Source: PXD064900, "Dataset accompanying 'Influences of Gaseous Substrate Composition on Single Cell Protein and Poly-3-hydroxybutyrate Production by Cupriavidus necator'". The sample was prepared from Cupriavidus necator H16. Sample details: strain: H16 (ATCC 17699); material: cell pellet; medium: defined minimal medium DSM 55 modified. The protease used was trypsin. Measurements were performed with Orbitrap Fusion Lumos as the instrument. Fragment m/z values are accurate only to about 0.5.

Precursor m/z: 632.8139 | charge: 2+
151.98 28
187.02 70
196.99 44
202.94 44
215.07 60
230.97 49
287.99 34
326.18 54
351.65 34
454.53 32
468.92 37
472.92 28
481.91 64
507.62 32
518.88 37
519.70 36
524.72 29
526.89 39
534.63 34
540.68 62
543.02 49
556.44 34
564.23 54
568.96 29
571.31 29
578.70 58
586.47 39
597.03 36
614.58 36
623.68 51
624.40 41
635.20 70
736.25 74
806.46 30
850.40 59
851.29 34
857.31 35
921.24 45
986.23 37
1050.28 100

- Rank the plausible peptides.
  #1 LTEANTAEM(ox)LR	0.99

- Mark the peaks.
  a2 (187.02), b2-H2O (196.99), b2 (215.07), y2 (287.99), y4 (564.23), precursor-H2O^2 (623.68), y5 (635.20), y6 (736.25), y7 (850.40), y7 isotope (851.29), y8 (921.24), y9 (1050.28)

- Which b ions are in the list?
  b2.